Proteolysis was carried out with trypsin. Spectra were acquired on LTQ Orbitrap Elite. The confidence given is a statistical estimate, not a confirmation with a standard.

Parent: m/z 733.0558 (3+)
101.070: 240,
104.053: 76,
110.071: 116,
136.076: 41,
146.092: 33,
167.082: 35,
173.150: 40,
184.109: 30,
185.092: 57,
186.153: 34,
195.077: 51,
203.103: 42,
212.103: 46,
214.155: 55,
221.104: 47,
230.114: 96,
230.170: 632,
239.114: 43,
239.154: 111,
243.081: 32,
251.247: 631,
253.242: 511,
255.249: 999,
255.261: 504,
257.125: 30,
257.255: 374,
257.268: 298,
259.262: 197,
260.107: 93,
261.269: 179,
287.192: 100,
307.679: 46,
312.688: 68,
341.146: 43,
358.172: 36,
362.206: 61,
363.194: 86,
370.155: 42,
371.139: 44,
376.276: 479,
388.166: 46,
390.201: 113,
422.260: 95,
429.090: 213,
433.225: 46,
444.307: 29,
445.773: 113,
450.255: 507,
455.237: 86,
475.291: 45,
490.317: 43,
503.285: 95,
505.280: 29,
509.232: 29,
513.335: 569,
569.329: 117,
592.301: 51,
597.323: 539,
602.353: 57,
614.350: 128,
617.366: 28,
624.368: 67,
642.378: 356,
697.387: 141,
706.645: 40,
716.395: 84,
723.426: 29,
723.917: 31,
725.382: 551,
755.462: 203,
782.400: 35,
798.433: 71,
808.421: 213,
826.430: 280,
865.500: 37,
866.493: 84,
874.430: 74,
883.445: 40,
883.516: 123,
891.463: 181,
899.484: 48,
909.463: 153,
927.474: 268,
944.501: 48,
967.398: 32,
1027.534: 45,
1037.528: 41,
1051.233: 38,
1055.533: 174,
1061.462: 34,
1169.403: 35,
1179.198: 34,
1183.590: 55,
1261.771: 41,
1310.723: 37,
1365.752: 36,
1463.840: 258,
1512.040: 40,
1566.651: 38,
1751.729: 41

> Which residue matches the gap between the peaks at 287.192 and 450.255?
Measured gap 163.063 versus residue mass 163.063: a match to tyrosine (Y).

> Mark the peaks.
101.07 imm(Q), 104.05 imm(M), 110.07 imm(H), 136.08 imm(Y), 230.17 intact tag, 287.19 b1, 312.69 y3-H2O^2+, 358.17 internal-TQQ, 376.28 y1, 388.17 internal-QQM, 422.26 a2, 450.26 b2, 513.34 y2, 569.33 a3, 597.32 b3, 624.37 y3-H2O, 642.38 y3, 697.39 a4, 725.38 b4, 755.46 y4, 798.43 a5, 808.42 b5-H2O, 826.43 b5, 866.49 y5-NH3, 883.52 y5, 899.48 a6, 909.46 b6-H2O, 927.47 b6, 1037.53 b7-H2O, 1055.53 b7, 1183.59 b8

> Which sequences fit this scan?
[TMT6plex]-GYFQTTQQMQIEHK[TMT6plex]
Estimated probability: 0.99
Next best: none

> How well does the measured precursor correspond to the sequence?
Theory gives m/z 733.0540; the error is then +2.4 ppm.